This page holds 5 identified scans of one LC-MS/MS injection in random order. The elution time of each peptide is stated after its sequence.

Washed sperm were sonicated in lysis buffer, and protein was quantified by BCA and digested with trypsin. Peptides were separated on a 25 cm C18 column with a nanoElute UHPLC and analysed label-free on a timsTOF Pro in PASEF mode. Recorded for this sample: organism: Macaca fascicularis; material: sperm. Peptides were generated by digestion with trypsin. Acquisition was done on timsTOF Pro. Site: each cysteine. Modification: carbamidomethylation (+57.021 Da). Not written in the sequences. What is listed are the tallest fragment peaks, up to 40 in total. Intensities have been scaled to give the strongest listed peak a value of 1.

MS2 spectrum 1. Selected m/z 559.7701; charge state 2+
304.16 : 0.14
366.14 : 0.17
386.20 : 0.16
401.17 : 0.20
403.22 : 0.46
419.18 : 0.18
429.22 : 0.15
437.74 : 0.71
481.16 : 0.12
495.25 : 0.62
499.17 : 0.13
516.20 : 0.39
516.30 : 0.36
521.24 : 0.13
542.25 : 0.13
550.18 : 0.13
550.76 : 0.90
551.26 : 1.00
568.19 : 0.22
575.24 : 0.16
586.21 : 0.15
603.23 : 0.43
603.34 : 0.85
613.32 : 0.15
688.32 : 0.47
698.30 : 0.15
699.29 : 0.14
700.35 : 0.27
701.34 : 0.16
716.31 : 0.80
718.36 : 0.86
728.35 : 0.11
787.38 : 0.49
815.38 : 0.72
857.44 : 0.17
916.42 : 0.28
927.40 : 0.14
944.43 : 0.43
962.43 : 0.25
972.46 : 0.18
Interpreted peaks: 304.16 (y2 +ER), 403.22 (y3 +V), 516.30 (y4 +L), 603.34 (y5 +S), 718.36 (y6 +D), 437.74 (y7^2 +R), 495.25 (y8^2 +D), 401.17 (b3 +EDR), 516.20 (b4 +D), 603.23 (b5 +S), 716.31 (b6 +L), 815.38 (b7 +V), 944.43 (b8 +E), 386.20 (y3-NH3), 700.35 (y6-H2O), 857.44 (y7-NH3), 429.22 (y7-NH3^2), 972.46 (y8-NH3), 499.17 (b4-NH3), 586.21 (b5-NH3), 698.30 (b6-H2O), 575.24 (a5), 688.32 (a6), 787.38 (a7), 916.42 (a8), 550.76 (precursor-H2O^2), 551.26 (precursor-H2O^2+i)
Call: EDRDSLVER (almost certain)
Retention time: 6.0 min

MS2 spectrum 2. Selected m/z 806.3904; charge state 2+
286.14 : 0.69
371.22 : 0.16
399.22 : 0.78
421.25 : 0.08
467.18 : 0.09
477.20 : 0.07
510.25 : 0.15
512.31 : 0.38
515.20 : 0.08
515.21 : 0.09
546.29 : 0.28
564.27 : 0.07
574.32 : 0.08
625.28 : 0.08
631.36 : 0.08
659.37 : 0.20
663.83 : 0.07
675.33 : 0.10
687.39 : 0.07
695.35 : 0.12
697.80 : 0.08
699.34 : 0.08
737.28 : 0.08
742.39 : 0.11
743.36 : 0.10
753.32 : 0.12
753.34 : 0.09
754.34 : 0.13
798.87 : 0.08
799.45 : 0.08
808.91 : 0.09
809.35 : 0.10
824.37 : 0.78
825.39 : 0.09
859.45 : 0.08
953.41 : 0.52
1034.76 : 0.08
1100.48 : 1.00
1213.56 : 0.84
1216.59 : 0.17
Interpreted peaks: 510.25 (y4), 625.28 (y5 +D), 753.34 (y6 +Q), 824.37 (y7 +A), 953.41 (y8 +E), 477.20 (y8^2), 1100.48 (y9 +F), 1213.56 (y10 +I), 663.83 (y11^2 +I), 699.34 (y12^2 +A), 286.14 (b3 +VDA), 399.22 (b4 +I), 512.31 (b5 +I), 659.37 (b6 +F), 859.45 (b8 +EA)
Call: VDAIIFEAQDAEYK (almost certain)
Retention time: 45.7 min

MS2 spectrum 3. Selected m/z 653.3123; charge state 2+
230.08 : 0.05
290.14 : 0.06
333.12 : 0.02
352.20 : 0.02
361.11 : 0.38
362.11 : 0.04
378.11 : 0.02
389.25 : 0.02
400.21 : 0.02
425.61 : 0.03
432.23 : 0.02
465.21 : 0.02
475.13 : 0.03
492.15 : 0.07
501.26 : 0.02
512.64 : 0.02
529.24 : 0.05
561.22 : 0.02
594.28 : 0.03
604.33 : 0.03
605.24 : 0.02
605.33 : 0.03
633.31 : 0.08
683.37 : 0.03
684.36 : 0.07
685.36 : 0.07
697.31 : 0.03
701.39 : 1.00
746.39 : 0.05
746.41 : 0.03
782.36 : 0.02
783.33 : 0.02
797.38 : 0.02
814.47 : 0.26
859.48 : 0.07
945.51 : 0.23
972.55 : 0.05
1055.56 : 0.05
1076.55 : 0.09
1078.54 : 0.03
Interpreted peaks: 389.25 (y3 +LTR), 604.33 (y6 +SGA), 701.39 (y7 +P), 814.47 (y8 +L), 945.51 (y9 +M), 1076.55 (y10 +M), 230.08 (b2 +ND), 361.11 (b3 +M), 492.15 (b4 +M), 605.24 (b5 +L), 683.37 (y7-H2O), 684.36 (y7-NH3), 475.13 (b4-NH3), 333.12 (a3), 378.11 (int DMM)
Call: NDMMLPSGALTR (almost certain)
Retention time: 36.8 min

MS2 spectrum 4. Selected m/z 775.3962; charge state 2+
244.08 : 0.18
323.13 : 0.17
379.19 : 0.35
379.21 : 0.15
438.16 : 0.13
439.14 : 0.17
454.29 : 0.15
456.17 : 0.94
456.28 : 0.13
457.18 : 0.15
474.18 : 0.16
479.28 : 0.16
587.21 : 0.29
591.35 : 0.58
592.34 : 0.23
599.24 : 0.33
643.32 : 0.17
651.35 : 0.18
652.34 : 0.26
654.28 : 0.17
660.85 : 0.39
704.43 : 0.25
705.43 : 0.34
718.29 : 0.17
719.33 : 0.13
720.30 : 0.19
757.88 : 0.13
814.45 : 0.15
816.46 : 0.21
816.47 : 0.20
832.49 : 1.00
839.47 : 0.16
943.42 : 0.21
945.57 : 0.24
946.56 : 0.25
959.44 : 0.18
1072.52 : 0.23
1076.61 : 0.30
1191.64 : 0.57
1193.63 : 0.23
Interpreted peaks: 379.19 (y3 +MTK), 591.35 (y5 +LV), 704.43 (y6 +L), 832.49 (y7 +Q), 945.57 (y8 +L), 1076.61 (y9 +M), 1191.64 (y10 +D), 474.18 (b4), 959.44 (b8), 1072.52 (b9 +L), 651.35 (y11-H2O^2), 456.17 (b4-H2O), 587.21 (b5-H2O), 454.29 (int QLLV), 946.56 (y8+i)
Call: ETQDMLQLLVMTK (almost certain)
Retention time: 67.4 min

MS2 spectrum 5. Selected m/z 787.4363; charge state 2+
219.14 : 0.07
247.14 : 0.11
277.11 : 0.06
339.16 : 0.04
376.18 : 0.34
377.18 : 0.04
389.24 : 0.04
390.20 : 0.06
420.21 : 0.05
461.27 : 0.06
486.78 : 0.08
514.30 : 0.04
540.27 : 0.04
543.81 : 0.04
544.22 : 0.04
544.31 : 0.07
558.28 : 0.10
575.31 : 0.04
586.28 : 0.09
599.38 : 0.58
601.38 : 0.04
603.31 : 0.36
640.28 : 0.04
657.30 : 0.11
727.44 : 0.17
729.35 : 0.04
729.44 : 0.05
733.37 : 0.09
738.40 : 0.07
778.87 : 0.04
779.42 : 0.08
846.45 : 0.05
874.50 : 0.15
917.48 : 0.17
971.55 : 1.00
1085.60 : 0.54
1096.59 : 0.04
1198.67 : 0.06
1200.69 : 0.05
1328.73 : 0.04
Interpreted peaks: 389.24 (y3 +ITR), 599.38 (y5 +PL), 727.44 (y6 +Q), 874.50 (y7 +F), 971.55 (y8 +P), 1085.60 (y9 +N), 1198.67 (y10 +I), 247.14 (b2 +VF), 376.18 (b3 +E), 603.31 (b5 +IN), 586.28 (b5-NH3), 219.14 (a2), 575.31 (a5), 390.20 (int FEI)
Call: VFEINPFQPLITR (almost certain)
Retention time: 72.9 min